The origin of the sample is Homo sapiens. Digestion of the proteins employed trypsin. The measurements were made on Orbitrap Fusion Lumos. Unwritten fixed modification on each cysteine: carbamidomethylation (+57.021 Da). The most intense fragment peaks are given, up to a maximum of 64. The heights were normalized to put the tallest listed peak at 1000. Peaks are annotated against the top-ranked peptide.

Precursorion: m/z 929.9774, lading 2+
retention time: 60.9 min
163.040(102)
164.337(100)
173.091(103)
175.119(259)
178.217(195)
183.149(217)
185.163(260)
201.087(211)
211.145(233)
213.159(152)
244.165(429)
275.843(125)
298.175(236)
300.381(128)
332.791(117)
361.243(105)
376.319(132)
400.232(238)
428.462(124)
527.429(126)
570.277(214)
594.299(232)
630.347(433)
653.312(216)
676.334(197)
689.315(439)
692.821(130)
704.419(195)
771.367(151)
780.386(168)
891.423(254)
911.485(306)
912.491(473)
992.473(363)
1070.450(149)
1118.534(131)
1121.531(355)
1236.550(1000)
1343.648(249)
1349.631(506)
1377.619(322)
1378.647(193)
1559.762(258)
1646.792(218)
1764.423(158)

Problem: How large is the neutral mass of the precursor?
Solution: The m/z less the proton mass (1.00728), all multiplied by 2, is 1857.940 Da.

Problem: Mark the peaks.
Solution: 175.119: y1 +R | 676.334: y7 | 891.423: y9 +SQ | 992.473: y10 +T | 1236.550: y12 +DE | 1349.631: y13 +I | 1559.762: y15 +PL | 780.386: y15 2+ | 1646.792: y16 +S | 213.159: b2 +IV | 185.163: a2 | 298.175: int(SPL)

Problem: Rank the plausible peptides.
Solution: IVSPLIDETSQTGGTGQR
Assignment confidence: 99%